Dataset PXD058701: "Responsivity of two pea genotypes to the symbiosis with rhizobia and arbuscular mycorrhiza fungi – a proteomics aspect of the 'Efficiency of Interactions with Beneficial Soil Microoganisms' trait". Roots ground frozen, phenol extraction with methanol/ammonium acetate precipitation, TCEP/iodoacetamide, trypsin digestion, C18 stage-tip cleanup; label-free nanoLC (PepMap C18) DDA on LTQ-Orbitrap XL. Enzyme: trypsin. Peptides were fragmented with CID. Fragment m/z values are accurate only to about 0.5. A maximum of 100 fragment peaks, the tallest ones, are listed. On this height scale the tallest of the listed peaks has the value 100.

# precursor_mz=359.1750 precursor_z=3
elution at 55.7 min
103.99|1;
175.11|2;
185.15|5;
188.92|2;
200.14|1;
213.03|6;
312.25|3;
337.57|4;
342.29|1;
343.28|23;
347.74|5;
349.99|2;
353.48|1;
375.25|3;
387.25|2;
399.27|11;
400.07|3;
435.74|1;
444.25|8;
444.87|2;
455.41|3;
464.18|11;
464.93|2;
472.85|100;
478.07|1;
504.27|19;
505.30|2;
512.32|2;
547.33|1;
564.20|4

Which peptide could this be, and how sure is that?
* MGNFNLSHR	near certain, 99%

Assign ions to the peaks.
312.25 → y2 +HR
399.27 → y3 +S
512.32 → y4 +L
387.25 → y6++ +FN
444.25 → y7++ +N
472.85 → y8++ +G
564.20 → b5
464.18 → y8-NH3++ or y8-H2O++